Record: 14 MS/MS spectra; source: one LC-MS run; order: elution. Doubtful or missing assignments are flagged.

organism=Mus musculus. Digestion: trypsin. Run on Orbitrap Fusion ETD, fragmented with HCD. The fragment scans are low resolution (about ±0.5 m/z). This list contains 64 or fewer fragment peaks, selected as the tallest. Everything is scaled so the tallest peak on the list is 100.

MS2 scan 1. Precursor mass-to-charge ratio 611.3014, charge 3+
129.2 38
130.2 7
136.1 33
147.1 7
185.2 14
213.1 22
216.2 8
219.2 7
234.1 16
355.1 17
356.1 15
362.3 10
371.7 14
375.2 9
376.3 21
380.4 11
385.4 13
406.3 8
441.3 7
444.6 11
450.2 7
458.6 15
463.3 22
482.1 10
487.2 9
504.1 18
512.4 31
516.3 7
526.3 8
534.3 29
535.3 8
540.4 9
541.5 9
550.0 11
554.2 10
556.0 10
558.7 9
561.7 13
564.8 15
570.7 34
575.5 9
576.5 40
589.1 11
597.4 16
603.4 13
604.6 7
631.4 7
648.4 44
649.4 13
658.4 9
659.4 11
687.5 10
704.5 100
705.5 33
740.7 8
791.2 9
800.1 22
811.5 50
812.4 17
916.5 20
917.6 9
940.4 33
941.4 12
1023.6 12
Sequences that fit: unidentified
Precursor neutral mass: 1830.882 Da

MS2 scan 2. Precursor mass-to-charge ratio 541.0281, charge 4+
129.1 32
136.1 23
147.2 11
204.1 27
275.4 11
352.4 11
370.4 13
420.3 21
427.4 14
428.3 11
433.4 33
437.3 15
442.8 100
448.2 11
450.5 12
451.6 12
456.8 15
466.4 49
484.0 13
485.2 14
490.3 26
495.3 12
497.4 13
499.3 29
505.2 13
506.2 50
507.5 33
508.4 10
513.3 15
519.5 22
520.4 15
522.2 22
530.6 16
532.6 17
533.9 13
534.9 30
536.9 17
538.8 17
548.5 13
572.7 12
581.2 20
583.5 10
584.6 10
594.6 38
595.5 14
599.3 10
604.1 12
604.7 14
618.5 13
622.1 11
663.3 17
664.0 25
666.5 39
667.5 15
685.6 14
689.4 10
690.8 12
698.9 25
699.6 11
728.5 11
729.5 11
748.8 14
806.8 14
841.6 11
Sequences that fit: no confident match
Precursor neutral mass: 2160.083 Da

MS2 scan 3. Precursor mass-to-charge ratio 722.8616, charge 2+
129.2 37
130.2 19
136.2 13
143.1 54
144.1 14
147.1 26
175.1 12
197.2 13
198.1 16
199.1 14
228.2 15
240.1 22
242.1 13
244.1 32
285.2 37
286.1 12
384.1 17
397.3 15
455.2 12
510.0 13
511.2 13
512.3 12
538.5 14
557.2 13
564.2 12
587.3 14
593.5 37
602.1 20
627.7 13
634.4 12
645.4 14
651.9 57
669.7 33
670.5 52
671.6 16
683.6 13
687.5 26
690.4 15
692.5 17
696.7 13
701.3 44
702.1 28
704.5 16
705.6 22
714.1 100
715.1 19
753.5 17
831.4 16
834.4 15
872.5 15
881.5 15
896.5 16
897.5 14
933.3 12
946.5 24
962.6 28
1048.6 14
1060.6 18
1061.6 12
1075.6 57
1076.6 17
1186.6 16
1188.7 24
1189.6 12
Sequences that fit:
1. [Carbamyl]-VVQGHQQLDSYK (good)
Mass error: -1.4 ppm | Species: Mus musculus | Precursor neutral mass: 1443.709 Da
What each peak is: 147.1 = y1 +K; 397.3 = y3 +SY; 753.5 = y6 +QLD; 881.5 = y7 +Q; 510.0 = y8^2 +H; 1075.6 = y9 +G; 538.5 = y9^2; 651.9 = y11^2 +VQ; 143.1 = b1 +[Carbamyl]-V; 242.1 = b2 +V; 564.2 = b5 +QGH; 692.5 = b6 +Q; 933.3 = b8 +QL; 1048.6 = b9 +D; 129.2 = y1-18; 1186.6 = y10-17; 593.5 = y10-18^2; 714.1 = p-18^2; 136.2 = Y immonium; 1076.6 = y9+i

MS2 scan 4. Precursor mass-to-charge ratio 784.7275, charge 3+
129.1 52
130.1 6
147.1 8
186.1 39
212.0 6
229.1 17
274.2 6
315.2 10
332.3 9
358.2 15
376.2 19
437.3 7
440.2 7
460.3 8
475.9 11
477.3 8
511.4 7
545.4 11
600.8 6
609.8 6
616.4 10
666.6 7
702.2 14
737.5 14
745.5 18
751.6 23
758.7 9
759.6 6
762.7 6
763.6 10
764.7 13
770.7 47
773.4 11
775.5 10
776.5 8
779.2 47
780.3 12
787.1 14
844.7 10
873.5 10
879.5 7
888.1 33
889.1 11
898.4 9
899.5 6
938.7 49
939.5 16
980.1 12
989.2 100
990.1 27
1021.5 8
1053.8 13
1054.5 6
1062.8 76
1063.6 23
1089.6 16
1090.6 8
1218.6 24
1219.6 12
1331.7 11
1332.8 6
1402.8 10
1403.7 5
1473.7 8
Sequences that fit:
1. [Carbamyl]-GKFTTSDVAAIETDKEGVQNAK (fair)
Precursor neutral mass: 2351.161 Da
What each peak is: 147.1 = y1 +K; 332.3 = y3 +NA; 616.4 = y6 +GVQ; 873.5 = y8 +KE; 437.3 = y8^2; 1089.6 = y10 +TD; 545.4 = y10^2; 1218.6 = y11 +E; 609.8 = y11^2; 1331.7 = y12 +I; 666.6 = y12^2; 1402.8 = y13 +A; 702.2 = y13^2; 1473.7 = y14 +A; 737.5 = y14^2; 787.1 = y15^2 +V; 844.7 = y16^2 +D; 888.1 = y17^2 +S; 938.7 = y18^2 +T; 989.2 = y19^2 +T; 1062.8 = y20^2 +F; 751.6 = y21^3 +K; 229.1 = b2 +[Carbamyl]-GK; 376.2 = b3 +F; 477.3 = b4 +T; 440.2 = b8^2; 475.9 = b9^2 +A; 1021.5 = b10 +A; 511.4 = b10^2; 129.1 = y1-18; 315.2 = y3-17; 600.8 = y11-18^2; 980.1 = y19-18^2; 1053.8 = y20-18^2; 212.0 = b2-17; 358.2 = b3-18; 1090.6 = y10+i; 1219.6 = y11+i; 1332.8 = y12+i; 1403.7 = y13+i

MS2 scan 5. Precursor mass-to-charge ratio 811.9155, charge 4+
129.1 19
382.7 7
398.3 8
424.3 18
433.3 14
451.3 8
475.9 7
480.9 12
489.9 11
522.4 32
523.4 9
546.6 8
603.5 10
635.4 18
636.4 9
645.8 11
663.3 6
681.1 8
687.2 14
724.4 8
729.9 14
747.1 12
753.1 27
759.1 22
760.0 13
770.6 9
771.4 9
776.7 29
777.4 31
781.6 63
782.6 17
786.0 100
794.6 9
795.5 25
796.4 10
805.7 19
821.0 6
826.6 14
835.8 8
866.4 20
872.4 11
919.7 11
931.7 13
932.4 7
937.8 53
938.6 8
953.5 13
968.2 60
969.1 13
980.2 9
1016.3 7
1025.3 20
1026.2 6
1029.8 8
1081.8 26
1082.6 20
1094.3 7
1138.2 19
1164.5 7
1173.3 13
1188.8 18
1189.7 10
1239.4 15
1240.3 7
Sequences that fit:
1. NSKPVHTTILNPHIHLM[Carbamidomethyl]GDESAC[Carbamidomethyl]IAYIR (speculative)
2. NSKPVHTTILNPHIH[Carbamidomethyl]LMGDESAC[Carbamidomethyl]IAYIR (speculative)
3. NSKPVHTTILNPH[Carbamidomethyl]IHLMGDESAC[Carbamidomethyl]IAYIR (speculative)
4. NSKPVHTTILNPHIHLMGD[Carbamidomethyl]ESAC[Carbamidomethyl]IAYIR (speculative)
The doubt is over which residue is modified.
Precursor neutral mass: 3243.633 Da
What each peak is for the leading candidate: 451.3 = y3 +YIR; 522.4 = y4 +A; 635.4 = y5 +I; 795.5 = y6 +C[Carbamidomethyl]; 398.3 = y6^2; 866.4 = y7 +A; 953.5 = y8 +S; 681.1 = y17^3; 663.3 = b6; 382.7 = b7^2 +T; 489.9 = b9^2 +TI; 546.6 = b10^2 +L; 603.5 = b11^2 +N; 777.4 = b14^2 +PHI; 932.4 = b25^3; 433.3 = b8^2 or y3-18; 523.4 = y4+i; 636.4 = y5+i; 796.4 = y6+i

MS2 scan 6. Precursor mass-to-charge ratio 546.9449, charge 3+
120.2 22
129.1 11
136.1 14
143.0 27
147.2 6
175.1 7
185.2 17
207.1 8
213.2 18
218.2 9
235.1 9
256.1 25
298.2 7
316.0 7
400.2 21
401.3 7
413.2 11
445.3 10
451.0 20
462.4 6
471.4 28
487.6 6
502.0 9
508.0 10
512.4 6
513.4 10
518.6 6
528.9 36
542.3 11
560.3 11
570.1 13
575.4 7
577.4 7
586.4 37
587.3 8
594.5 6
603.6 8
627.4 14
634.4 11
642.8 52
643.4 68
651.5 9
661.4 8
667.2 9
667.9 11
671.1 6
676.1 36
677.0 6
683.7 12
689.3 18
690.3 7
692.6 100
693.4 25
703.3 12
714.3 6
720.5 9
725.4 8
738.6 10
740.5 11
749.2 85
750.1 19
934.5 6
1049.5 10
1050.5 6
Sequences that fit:
1. [Carbamyl]-VLVLDDTNHERER (good)
Mass error: +0.4 ppm | Species: Mus musculus | Precursor neutral mass: 1637.813 Da
What each peak is: 175.1 = y1 +R; 471.4 = y7^2; 528.9 = y8^2 +D; 586.4 = y9^2 +D; 642.8 = y10^2 +L; 692.6 = y11^2 +V; 749.2 = y12^2 +L; 143.0 = b1 +[Carbamyl]-V; 256.1 = b2 +L; 400.2 = b7^2; 577.4 = y9-18^2

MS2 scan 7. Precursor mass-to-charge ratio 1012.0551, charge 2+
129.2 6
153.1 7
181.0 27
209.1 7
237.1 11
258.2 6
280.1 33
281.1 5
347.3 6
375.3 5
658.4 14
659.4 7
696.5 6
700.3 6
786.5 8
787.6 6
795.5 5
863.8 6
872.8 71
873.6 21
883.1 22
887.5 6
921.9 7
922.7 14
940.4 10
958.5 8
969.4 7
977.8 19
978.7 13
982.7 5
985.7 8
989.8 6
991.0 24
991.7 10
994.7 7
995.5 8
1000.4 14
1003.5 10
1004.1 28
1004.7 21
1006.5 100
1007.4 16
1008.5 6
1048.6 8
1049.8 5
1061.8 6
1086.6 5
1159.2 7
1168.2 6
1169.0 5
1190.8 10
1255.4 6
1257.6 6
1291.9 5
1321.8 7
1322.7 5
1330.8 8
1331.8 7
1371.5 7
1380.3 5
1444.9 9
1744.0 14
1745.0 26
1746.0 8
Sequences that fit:
1. [Carbamyl]-HVPGGGSVQIVYKPVDLSK (tentative)
Precursor neutral mass: 2022.096 Da
What each peak is: 347.3 = y3 +LSK; 658.4 = y6 +PVD; 786.5 = y7 +K; 1048.6 = y9 +VY; 795.5 = y15^2; 1744.0 = y17 +PG; 872.8 = y17^2; 181.0 = b1 +[Carbamyl]-H; 280.1 = b2 +V; 129.2 = y1-18; 958.5 = b10-17; 1444.9 = b14-18; 153.1 = a1; 659.4 = y6+i

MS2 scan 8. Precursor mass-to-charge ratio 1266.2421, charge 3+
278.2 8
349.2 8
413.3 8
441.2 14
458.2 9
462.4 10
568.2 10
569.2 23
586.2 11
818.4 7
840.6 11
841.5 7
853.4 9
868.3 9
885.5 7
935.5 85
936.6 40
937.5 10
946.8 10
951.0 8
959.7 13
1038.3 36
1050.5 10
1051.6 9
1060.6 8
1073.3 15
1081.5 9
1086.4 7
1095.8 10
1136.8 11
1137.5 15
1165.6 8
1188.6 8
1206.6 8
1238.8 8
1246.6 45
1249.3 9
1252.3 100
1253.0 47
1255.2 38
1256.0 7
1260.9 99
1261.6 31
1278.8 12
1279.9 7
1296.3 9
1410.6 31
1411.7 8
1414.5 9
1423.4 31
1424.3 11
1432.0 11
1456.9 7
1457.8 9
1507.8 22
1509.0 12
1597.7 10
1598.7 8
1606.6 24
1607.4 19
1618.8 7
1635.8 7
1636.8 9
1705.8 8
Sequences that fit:
1. [Carbamyl]-HGGYQPSDEHKTDLNPDNLQGGDDLDPNYVLSSR (speculative)
Precursor neutral mass: 3795.704 Da
What each peak is: 349.2 = y3 +SSR; 462.4 = y4 +L; 935.5 = y8; 1050.5 = y9 +D; 1278.8 = y11 +DL; 1507.8 = y14 +GGD; 1635.8 = y15 +Q; 818.4 = y15^2; 1038.3 = y19^2; 1456.9 = y26^2; 1606.6 = y29^2 +PSD; 1206.6 = y33^3; 458.2 = b4; 586.2 = b5 +Q; 885.5 = b8 +PSD; 1081.5 = b19^2; 840.6 = b23^3; 1432.0 = b26^2 +DLD; 278.2 = b3-17; 568.2 = b5-18; 569.2 = b5-17; 868.3 = b8-17; 1261.6 = b11-18; 1705.8 = b15-17; 1136.8 = b20-18^2; 936.6 = y8+i; 1279.9 = y11+i; 1509.0 = y14+i

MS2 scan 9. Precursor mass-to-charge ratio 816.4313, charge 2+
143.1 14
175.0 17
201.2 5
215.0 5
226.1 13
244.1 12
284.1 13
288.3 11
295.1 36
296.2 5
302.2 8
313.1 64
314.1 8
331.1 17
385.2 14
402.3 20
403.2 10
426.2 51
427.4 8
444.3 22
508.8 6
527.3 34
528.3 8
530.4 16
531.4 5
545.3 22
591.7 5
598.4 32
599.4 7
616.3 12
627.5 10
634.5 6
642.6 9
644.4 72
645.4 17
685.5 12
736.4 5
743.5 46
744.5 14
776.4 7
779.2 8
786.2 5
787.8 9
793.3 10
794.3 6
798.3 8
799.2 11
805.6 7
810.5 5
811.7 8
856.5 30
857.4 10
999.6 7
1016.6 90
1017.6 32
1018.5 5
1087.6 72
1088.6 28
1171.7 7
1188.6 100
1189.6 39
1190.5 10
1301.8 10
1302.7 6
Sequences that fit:
1. [Carbamyl]-VTSLTAC[Carbamidomethyl]LVNQNLR (good)
Mass error: +1.2 ppm | Species: Mus musculus | Precursor neutral mass: 1630.848 Da
What each peak is: 175.0 = y1 +R; 288.3 = y2 +L; 402.3 = y3 +N; 530.4 = y4 +Q; 644.4 = y5 +N; 743.5 = y6 +V; 856.5 = y7 +L; 1016.6 = y8 +C[Carbamidomethyl]; 508.8 = y8^2; 1087.6 = y9 +A; 1188.6 = y10 +T; 1301.8 = y11 +L; 143.1 = b1 +[Carbamyl]-V; 244.1 = b2 +T; 331.1 = b3 +S; 444.3 = b4 +L; 545.3 = b5 +T; 616.3 = b6 +A; 776.4 = b7 +C[Carbamidomethyl]; 385.2 = y3-17; 999.6 = y8-17; 1171.7 = y10-17; 642.6 = y11-18^2; 736.4 = y13-18^2; 226.1 = b2-18; 313.1 = b3-18; 426.2 = b4-18; 527.3 = b5-18; 598.4 = b6-18; 427.4 = b4-18+i; 531.4 = y4+i; 599.4 = b6-18+i; 645.4 = y5+i; 744.5 = y6+i; 857.4 = y7+i; 1017.6 = y8+i; 1088.6 = y9+i; 1189.6 = y10+i; 1302.7 = y11+i

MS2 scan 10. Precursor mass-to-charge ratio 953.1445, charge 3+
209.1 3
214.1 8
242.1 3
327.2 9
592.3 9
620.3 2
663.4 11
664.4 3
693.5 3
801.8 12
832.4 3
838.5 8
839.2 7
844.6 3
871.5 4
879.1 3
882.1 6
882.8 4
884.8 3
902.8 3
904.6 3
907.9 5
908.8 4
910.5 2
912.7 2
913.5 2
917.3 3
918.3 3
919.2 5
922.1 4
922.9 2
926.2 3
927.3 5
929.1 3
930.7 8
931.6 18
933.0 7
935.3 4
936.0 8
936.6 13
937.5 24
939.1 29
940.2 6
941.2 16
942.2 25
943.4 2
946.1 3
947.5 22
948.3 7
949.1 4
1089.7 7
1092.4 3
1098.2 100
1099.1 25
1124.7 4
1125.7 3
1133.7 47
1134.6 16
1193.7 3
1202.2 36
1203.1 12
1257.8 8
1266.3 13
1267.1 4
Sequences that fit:
1. [Carbamyl]-GIIQHAPNLENIELYWNSYNNRR (speculative)
Precursor neutral mass: 2856.412 Da
What each peak is: 871.5 = y13^2; 936.0 = y14^2 +E; 1098.2 = y17^2 +PNL; 1133.7 = y18^2 +A; 1202.2 = y19^2 +H; 801.8 = y19^3; 1266.3 = y20^2 +Q; 214.1 = b2 +[Carbamyl]-GI; 327.2 = b3 +I; 592.3 = b5 +QH; 663.4 = b6 +A; 947.5 = p-18^3; 664.4 = b6+i

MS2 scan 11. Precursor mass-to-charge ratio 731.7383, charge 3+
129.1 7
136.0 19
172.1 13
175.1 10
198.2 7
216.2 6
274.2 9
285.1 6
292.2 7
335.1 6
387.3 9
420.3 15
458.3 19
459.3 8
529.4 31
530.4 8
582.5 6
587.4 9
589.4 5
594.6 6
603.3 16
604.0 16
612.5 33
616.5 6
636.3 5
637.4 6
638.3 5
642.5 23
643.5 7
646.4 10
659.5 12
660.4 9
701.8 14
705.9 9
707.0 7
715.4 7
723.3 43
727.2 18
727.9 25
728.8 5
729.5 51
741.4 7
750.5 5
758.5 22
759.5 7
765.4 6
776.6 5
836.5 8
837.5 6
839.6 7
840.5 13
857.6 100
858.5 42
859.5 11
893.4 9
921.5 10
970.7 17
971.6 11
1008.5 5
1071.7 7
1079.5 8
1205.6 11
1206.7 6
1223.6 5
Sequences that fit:
1. [Carbamyl]-QYKPVVYSNTIQSLAAIVR (fair)
Precursor neutral mass: 2192.193 Da
What each peak is: 175.1 = y1 +R; 274.2 = y2 +V; 387.3 = y3 +I; 458.3 = y4 +A; 529.4 = y5 +A; 642.5 = y6 +L; 729.5 = y7 +S; 857.6 = y8 +Q; 970.7 = y9 +I; 1071.7 = y10 +T; 172.1 = b1 +[Carbamyl]-Q; 335.1 = b2 +Y; 659.5 = b5 +KPV; 758.5 = b6 +V; 921.5 = b7 +Y; 1008.5 = b8 +S; 1223.6 = b10 +NT; 612.5 = b10^2; 776.6 = b13^2 +IQS; 839.6 = y8-18; 840.5 = y8-17; 741.4 = b6-17; 1205.6 = b10-18; 136.0 = Y immonium; 459.3 = y4+i; 530.4 = y5+i; 643.5 = y6+i; 759.5 = b6+i; 858.5 = y8+i; 971.6 = y9+i

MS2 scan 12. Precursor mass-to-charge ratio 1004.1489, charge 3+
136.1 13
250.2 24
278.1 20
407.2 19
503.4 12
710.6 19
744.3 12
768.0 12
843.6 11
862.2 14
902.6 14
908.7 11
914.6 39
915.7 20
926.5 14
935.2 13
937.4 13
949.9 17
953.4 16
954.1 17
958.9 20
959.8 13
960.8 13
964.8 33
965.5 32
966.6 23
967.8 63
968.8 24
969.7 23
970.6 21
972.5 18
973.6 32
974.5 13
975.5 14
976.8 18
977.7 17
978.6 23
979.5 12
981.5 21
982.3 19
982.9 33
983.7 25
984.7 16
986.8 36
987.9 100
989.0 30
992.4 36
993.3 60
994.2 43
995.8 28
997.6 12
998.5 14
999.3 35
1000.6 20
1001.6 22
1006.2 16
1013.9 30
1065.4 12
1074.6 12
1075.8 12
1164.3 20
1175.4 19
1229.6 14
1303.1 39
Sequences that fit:
1. NYEFMWNPH[Carbamidomethyl]LGYILTC[Carbamidomethyl]PSNLGTGLR (speculative)
2. NYEFM[Carbamidomethyl]WNPHLGYILTC[Carbamidomethyl]PSNLGTGLR (speculative)
The doubt is over which residue is modified.
Precursor neutral mass: 3009.425 Da
What each peak is for the leading candidate: 503.4 = y5; 914.6 = y9; 1074.6 = y10 +C[Carbamidomethyl]; 1175.4 = y11 +T; 964.8 = y17^2; 1013.9 = y18^2 +P; 1229.6 = y21^2 +MWN; 1303.1 = y22^2 +F; 278.1 = b2 +NY; 407.2 = b3 +E; 862.2 = b13^2; 1065.4 = b8-17; 250.2 = a2; 998.5 = p-18^3; 136.1 = Y immonium; 915.7 = y9+i

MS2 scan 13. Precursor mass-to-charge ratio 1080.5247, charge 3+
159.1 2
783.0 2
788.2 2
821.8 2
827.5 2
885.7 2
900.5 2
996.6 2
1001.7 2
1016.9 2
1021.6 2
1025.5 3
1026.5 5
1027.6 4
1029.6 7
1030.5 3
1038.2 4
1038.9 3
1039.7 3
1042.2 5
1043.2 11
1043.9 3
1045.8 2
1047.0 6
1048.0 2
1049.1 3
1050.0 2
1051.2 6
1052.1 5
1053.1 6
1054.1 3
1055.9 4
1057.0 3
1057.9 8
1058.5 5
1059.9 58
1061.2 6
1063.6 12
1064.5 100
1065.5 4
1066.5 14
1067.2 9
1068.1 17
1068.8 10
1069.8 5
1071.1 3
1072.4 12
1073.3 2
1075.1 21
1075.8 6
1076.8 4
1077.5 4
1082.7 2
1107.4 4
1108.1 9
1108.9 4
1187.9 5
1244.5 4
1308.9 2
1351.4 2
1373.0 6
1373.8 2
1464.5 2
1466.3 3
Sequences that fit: unknown
Precursor neutral mass: 3238.552 Da

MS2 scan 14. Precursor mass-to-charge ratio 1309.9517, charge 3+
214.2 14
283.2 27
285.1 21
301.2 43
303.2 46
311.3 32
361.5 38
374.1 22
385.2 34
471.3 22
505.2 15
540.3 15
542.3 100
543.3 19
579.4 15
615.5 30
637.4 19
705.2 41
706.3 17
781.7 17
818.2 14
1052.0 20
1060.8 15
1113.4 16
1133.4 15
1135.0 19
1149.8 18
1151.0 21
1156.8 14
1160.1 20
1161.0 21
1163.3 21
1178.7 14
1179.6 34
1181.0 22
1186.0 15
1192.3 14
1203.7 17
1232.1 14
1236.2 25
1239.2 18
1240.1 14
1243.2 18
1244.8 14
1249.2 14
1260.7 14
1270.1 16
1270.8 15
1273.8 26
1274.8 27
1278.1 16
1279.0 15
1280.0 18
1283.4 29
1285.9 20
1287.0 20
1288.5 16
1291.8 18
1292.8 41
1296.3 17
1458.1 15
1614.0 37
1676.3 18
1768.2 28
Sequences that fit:
1. [Carbamyl]-AGWNAYIDSLMADGTC[Carbamidomethyl]QDAAIVGYKDSPSVWAAVPGK (speculative)
Precursor neutral mass: 3926.833 Da
What each peak is: 301.2 = y3 +PGK; 471.3 = y5 +AV; 542.3 = y6 +A; 781.7 = y15^2; 1160.1 = y22^2; 1239.2 = y24^2 +GT; 283.2 = y3-18; 1203.7 = b23-18^2